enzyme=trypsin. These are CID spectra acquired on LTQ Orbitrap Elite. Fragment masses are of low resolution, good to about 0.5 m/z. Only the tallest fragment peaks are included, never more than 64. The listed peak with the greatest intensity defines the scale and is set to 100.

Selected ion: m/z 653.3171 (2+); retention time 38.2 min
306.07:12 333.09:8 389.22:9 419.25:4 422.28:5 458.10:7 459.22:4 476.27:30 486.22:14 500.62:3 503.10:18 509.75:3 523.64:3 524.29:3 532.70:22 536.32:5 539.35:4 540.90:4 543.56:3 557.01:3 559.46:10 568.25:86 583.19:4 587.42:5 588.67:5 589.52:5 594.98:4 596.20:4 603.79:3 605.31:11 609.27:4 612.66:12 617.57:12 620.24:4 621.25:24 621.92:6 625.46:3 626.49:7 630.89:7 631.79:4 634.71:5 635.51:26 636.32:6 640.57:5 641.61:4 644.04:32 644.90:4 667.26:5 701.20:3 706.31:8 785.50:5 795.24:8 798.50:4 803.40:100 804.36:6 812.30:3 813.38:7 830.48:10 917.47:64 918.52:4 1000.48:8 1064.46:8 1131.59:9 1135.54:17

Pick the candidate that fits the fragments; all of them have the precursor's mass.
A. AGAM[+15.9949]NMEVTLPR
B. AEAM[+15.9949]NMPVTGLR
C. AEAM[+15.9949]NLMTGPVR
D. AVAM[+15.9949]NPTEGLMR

Answer: D
Matched b and y fragment ions: 4 for A, 3 for B, 3 for C and 19 for D.

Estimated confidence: confident, 99%
Peaks accounted for:
m/z 803.40: y7
m/z 568.25: y10^2+
m/z 917.47: y8
m/z 644.04: precursor-H2O^2+
m/z 476.27: y4
m/z 532.70: y9^2+
m/z 503.10: b5
m/z 1135.54: y10
m/z 486.22: b5-NH3
m/z 306.07: y2
m/z 605.31: y5
m/z 559.46: y10-H2O^2+
m/z 830.48: b8
m/z 1131.59: b11
m/z 389.22: b4
m/z 1064.46: y9
m/z 706.31: y6
m/z 1000.48: b10
m/z 813.38: b8-NH3
m/z 804.36: y7 iso1
m/z 918.52: y8 iso1
m/z 583.19: b6-NH3
m/z 419.25: y3
m/z 812.30: b8-H2O